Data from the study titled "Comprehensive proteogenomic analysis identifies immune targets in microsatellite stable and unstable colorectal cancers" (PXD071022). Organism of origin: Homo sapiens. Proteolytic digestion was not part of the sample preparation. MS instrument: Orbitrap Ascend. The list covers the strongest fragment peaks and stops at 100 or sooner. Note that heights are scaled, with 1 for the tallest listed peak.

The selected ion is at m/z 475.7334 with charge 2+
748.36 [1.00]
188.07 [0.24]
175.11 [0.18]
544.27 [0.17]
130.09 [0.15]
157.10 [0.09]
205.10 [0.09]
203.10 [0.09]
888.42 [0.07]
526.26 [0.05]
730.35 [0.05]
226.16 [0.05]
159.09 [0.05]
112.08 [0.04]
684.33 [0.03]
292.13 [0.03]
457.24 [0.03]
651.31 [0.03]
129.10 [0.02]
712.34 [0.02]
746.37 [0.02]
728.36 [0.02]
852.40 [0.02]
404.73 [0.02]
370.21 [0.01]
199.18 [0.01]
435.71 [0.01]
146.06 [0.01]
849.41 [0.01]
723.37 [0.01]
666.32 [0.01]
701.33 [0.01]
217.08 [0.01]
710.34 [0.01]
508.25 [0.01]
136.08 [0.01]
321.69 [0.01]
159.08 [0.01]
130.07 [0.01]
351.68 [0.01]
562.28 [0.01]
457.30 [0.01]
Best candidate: TTPKGSSSW
P(correct): 0.99
Modifications: none
Calculated monoisotopic mass: 949.4505 Da
Error: +1.8 ppm
Share of listed intensity explained: 66%
Explained peaks:
y1 205.10
y2 292.13
y6 651.31
y7 748.36
y8 849.41
b2 203.10
b8 746.37
y7-H2O 730.35
b8-H2O 728.36
a2 175.11
int PK 226.16
int PKGS 370.21
int PKGSS 457.24
int PKGSSS 544.27
immonium W 159.09